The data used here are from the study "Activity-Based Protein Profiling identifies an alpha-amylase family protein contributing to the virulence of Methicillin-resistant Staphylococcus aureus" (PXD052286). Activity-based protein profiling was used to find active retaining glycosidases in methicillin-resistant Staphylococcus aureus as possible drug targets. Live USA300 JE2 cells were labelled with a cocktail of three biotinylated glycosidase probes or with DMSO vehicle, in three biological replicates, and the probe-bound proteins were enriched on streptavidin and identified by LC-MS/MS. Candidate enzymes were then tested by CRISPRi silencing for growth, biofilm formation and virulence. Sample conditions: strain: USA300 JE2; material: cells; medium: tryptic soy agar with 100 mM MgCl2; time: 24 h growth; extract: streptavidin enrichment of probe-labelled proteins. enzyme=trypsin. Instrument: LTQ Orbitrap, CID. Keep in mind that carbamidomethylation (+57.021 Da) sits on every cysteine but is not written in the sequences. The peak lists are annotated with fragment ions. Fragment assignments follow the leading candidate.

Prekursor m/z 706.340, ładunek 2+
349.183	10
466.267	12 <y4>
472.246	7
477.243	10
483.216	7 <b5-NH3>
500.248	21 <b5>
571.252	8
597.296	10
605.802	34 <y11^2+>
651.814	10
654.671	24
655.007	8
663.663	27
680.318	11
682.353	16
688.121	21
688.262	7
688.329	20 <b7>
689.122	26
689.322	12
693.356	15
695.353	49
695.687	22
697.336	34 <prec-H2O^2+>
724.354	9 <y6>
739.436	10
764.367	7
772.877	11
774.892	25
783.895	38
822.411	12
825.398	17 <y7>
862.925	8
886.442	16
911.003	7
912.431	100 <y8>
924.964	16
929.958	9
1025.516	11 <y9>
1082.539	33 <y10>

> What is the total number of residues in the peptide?
13 residues.

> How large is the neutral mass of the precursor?
The m/z less the proton mass (1.00728), all multiplied by 2, is 1410.665 Da.

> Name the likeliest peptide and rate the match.
SNQGLSTEEAFTK [0.99]

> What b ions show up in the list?
b5 and b7.

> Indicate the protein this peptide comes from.
Glutamine--fructose-6-phosphate aminotransferase [isomerizing] (glmS, P64227), residues 136 to 148.